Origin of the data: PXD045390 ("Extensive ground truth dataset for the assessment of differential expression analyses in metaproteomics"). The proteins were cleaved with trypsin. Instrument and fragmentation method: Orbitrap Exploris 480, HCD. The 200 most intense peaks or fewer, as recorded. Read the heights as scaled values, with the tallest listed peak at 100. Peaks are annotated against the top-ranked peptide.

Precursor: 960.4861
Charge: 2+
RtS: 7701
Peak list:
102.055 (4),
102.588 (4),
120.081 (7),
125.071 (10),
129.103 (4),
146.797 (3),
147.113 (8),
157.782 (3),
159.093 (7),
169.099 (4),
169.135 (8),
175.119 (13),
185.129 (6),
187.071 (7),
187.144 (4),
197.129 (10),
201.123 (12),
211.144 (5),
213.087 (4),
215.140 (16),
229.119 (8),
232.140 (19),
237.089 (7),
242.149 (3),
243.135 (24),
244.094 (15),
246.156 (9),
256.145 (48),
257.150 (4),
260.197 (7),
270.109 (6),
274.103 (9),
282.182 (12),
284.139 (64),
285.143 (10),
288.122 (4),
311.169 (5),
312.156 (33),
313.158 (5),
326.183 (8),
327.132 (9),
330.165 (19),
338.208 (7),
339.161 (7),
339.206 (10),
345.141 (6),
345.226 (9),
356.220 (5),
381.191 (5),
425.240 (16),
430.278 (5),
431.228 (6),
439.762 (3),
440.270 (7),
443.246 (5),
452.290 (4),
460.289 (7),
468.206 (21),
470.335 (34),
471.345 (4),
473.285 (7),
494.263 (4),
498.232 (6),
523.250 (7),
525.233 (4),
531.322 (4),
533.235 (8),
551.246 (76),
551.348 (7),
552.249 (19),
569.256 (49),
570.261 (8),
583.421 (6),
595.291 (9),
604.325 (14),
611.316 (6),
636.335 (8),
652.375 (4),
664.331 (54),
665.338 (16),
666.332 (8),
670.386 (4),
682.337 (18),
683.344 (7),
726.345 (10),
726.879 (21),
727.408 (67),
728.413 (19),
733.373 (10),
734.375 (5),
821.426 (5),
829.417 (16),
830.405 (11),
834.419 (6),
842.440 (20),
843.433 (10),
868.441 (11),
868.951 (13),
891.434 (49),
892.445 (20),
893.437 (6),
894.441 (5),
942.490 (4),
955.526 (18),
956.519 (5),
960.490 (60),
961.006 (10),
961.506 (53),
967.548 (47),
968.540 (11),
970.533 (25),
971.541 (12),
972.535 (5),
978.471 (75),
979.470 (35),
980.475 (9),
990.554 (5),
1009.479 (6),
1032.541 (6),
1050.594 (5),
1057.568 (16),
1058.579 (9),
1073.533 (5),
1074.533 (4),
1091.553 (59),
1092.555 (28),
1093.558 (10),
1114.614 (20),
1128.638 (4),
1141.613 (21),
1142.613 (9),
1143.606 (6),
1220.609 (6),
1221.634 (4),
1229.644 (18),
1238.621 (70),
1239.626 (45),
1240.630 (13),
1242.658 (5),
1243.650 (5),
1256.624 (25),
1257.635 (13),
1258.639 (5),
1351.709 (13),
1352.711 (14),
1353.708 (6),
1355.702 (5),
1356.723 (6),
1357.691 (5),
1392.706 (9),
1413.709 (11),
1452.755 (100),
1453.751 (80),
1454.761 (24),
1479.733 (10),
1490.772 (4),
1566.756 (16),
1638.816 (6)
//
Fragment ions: [(102.055, "E immonium"), (120.081, "F immonium"), (175.119, "y1"), (187.071, "internal GE"), (187.144, "internal TL-CO"), (197.129, "a2"), (201.123, "internal LS"), (215.140, "internal TL"), (232.140, "y2"), (242.149, "internal QL"), (244.094, "internal GGE"), (339.161, "b4"), (345.141, "internal GGET"), (345.226, "y3"), (468.206, "b5"), (473.285, "y4"), (551.246, "b6-H2O"), (552.249, "b6-H2O iso1"), (569.256, "b6"), (570.261, "b6 iso1"), (604.325, "y5"), (664.331, "b7-H2O"), (665.338, "b7-H2O iso1"), (682.337, "b7"), (683.344, "b7 iso1"), (726.879, "y13^2+"), (733.373, "y6"), (734.375, "y6 iso1"), (829.417, "b8"), (834.419, "y7"), (891.434, "y8"), (892.445, "y8 iso1"), (942.490, "b9"), (978.471, "y9"), (979.470, "y9 iso1"), (980.475, "y9 iso2"), (1073.533, "y10-H2O"), (1074.533, "y10-H2O iso1"), (1091.553, "y10"), (1092.555, "y10 iso1"), (1093.558, "y10 iso2"), (1220.609, "y11-H2O"), (1238.621, "y11"), (1239.626, "y11 iso1"), (1240.630, "y11 iso2"), (1351.709, "y12"), (1352.711, "y12 iso1"), (1353.708, "y12 iso2"), (1452.755, "y13"), (1453.751, "y13 iso1"), (1454.761, "y13 iso2"), (1638.816, "y15")]
First choice: [Gln->pyro-Glu]-QLGGETLFLSGTEMQLGR, 90%
Mass error: +6.1 ppm | Share of listed intensity explained: 48% | Bonds covered: 15 of 17 | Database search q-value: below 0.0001 | Measured neutral mass: 1918.958 Da